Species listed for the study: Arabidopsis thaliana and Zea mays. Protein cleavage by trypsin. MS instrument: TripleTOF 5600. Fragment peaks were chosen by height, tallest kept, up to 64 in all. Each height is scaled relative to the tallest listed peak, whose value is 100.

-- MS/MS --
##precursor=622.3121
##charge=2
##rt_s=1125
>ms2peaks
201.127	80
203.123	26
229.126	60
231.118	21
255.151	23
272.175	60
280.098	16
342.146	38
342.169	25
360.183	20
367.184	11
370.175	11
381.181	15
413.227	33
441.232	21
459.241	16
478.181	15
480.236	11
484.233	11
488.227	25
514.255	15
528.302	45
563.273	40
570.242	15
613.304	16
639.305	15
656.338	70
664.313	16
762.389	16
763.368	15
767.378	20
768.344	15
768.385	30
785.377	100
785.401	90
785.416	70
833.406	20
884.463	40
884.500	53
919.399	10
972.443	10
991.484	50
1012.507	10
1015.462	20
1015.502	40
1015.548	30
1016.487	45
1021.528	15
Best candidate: EVMVEQQQPR
Assignment confidence: high, 99%
Modified residues: none; Monoisotopic mass: 1242.6027 Da; Error: +5.6 ppm; Neutral mass: 1242.610 Da
Labelled peaks:
272.175  y2
528.302  y4
656.338  y5
785.401  y6
884.463  y7
1015.502  y8
229.126  b2
459.241  b4
972.443  b8
255.151  y2-NH3
639.305  y5-NH3
767.378  y6-H2O
768.344  y6-NH3
342.146  b3-H2O
441.232  b4-H2O
570.242  b5-H2O
201.127  a2
613.304  precursor-H2O^2+
203.123  internal VM-CO
231.118  internal VM
488.227  internal MVEQ